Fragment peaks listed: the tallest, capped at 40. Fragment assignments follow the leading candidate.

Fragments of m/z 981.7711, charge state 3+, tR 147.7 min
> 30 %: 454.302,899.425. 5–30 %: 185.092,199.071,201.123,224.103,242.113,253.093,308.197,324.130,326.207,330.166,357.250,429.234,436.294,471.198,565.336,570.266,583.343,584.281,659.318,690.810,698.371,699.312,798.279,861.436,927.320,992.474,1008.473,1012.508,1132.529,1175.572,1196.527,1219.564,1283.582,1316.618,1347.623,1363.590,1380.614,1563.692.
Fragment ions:
357.250,y3 +PIK
454.302,y4 +P
583.343,y5 +E
698.371,y6 +D
861.436,y7 +Y
992.474,y8 +M
1196.527,y10 +GM[Oxidation]
1380.614,y12 +PS
690.810,y12++
201.123,b2 +SL
330.166,b3 +E
429.234,b4 +V
899.425,b8
1012.508,b9 +I
1175.572,b10 +Y
1347.623,b12 +GD
1563.692,b14 +TD
436.294,y4-H2O
565.336,y5-H2O
1132.529,y10-CH4SO
1219.564,y11-CH4SO
1316.618,y12-CH4SO
1363.590,y12-NH3
185.092,internal PS
224.103,internal PSG-H2O
242.113,internal PSG
253.093,internal HD
308.197,internal PPI
324.130,internal AHD
471.198,internal FAHD
Candidate: SLEVFAHDIYGDTDPSGM[Oxidation]MYDEPPIK (weak, 60%) or SLEVFAHDIYGDTDPSGMM[Oxidation]YDEPPIK (very weak, 35%)
Taxon: Chlorobaculum tepidum

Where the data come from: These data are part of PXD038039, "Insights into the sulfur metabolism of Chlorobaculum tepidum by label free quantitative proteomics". The sample is from Chlorobaculum tepidum TLS. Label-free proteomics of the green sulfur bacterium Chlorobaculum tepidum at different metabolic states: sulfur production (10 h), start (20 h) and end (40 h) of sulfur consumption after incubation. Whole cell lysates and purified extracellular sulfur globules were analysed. Recorded for this sample: material: whole cell lysate; time: 20 hours post incubation. The enzyme used for digestion was trypsin. For these spectra the fragmentation method was HCD.